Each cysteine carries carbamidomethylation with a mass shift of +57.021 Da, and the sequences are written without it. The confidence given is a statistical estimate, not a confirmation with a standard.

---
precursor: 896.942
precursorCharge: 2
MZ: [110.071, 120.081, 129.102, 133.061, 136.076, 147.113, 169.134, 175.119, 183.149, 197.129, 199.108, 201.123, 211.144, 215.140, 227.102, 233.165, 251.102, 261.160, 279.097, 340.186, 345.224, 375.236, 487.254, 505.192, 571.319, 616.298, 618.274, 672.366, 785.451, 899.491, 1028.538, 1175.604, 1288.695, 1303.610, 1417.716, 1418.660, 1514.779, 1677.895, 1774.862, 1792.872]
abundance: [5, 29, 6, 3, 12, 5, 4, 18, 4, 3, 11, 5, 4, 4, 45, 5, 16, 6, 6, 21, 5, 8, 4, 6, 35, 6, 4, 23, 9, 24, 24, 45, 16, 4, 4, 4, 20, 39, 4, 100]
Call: DYPELFENLTPEAVR
Assignment confidence: 99%
Other contenders: none
Modified residues: none | Elemental formula: C81H121N19O27 | Theoretical neutral mass: 1791.8679 Da | Backbone bonds with an ion: 10 of 14 | Observed mass: 1791.869 Da | Order taken from the database: D1-Y2, P3-E4, P11-E12, A13-V14
Marked peaks: 120.081: imm F; 136.076: imm Y; 175.119: y1; 197.129: int(LT-H2O); 199.108: int(TP); 215.140: int(LT); 227.102: int(PE); 233.165: int(LF-CO); 251.102: a2; 261.160: int(LF); 279.097: b2; 340.186: int(PEL); 345.224: y3; 487.254: int(PELF); 505.192: b4; 571.319: y5; 616.298: int(PELFE); 618.274: b5; 672.366: y6; 785.451: y7; 899.491: y8; 1028.538: y9; 1175.604: y10; 1288.695: y11; 1514.779: y13; 1792.872: p

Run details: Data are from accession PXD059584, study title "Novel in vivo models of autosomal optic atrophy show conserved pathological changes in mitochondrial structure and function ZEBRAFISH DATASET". Material from Danio rerio was analysed. The sample: material: larval heads. Cleavage enzyme: trypsin. These spectra were measured on Q Exactive. Processing: isotope clusters collapsed and converted to charge 1; other peaks left as measured.